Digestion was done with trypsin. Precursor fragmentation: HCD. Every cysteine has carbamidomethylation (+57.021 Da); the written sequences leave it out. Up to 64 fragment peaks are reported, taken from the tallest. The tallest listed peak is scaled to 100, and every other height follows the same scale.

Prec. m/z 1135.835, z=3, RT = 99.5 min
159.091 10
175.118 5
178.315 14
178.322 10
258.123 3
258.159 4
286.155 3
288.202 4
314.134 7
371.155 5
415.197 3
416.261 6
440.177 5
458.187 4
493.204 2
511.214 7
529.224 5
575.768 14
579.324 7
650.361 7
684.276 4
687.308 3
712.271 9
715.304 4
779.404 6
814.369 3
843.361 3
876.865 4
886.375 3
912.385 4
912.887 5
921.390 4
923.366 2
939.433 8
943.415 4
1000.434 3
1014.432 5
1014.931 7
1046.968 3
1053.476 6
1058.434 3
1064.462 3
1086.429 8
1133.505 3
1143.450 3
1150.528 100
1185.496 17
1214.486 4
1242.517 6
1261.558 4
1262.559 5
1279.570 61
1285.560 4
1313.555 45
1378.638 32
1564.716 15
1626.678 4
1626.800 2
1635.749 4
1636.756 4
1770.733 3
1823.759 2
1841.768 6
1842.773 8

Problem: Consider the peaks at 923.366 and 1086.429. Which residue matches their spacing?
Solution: Observed 163.063, residue mass 163.063, matched to tyrosine (Y).

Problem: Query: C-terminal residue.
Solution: R, arginine.

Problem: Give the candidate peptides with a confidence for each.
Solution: VADCEHPNYVGAPTDGSAWVEPNCEAYQIR
How sure: confident

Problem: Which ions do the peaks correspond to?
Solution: 159.091 is Imm-W | 175.118 is y1 | 258.123 is internal AW | 258.159 is internal WV-28 | 286.155 is internal WV | 288.202 is y2 | 314.134 is internal PTD | 371.155 is internal PTDG | 415.197 is internal WVE | 416.261 is y3 | 458.187 is internal PTDGS | 529.224 is internal PTDGSA | 575.768 is y9(2+) | 579.324 is y4 | 650.361 is y5 | 684.276 is a6 | 712.271 is b6 | 779.404 is y6 | 876.865 is b17-18(2+) | 912.385 is b18-18(2+) | 912.887 is b18-18(2+) isotope | 921.390 is b18(2+) | 923.366 is b8 | 939.433 is y7 | 1014.432 is b19(2+) | 1014.931 is b19(2+) isotope | 1046.968 is y18(2+) | 1053.476 is y8 | 1058.434 is a9 | 1086.429 is b9 | 1133.505 is y9-17 | 1150.528 is y9 | 1185.496 is b10 | 1242.517 is b11 | 1261.558 is y10-18 | 1262.559 is y10-18 isotope | 1279.570 is y10 | 1285.560 is a12 | 1313.555 is b12 | 1378.638 is y11 | 1564.716 is y12 | 1626.678 is b15 | 1635.749 is y13 | 1636.756 is y13 isotope | 1770.733 is b17 | 1823.759 is b18-18 | 1841.768 is b18 | 1842.773 is b18 isotope